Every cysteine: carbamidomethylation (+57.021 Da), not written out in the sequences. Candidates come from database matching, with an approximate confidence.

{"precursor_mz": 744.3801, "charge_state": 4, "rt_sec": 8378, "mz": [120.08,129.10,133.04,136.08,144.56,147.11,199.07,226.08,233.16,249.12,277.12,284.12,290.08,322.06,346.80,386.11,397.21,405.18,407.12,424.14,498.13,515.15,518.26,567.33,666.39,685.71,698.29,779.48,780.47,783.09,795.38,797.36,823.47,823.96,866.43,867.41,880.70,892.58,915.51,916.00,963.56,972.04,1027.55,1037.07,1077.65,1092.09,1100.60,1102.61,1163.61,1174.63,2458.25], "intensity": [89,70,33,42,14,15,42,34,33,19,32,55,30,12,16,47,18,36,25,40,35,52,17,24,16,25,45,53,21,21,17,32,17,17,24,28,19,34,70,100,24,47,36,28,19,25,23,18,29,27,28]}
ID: [-17.0265]-QNCELFEQLGEYKFQNALLVRYTK
Chance of being right: 99%
Modifications: cyclisation to pyroglutamate on the N-terminus
Chemical formula: C135H204N34O40S
Error: +7.3 ppm
Organism: Homo sapiens
Neutral mass: 2973.491 Da
Residues whose order the peaks leave open: Q1-N2, E7-Q8, G10-Q15, N16-A17, R21-T23
Fragment assignments:
* 120.08 = F immonium
* 129.10 = y1-18
* 133.04 = C(cam) immonium
* 136.08 = Y immonium
* 147.11 = y1
* 226.08 = b2
* 249.12 = internal FE-28
* 277.12 = internal FE
* 290.08 = internal CE
* 386.11 = b3
* 405.18 = internal FEQ
* 498.13 = b4-17
* 515.15 = b4
* 518.26 = internal LFEQ
* 567.33 = y4
* 666.39 = y5
* 779.48 = y6
* 783.09 = y19(3+)
* 892.58 = y7
* 915.51 = y15(2+)
* 972.04 = y16(2+)
* 1027.55 = y17-17(2+)
* 1077.65 = y9
* 1092.09 = y18-17(2+)
* 1100.60 = y18(2+)

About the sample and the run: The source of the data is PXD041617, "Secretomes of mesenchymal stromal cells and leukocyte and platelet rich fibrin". Taxonomy: Homo sapiens. Recorded for this sample: material: L-PRF conditioned medium; extract: conditioned medium, 3 kDa ultrafiltration. Digestion of the proteins employed trypsin. MS2 spectra: HCD, acquired on LTQ Orbitrap Elite.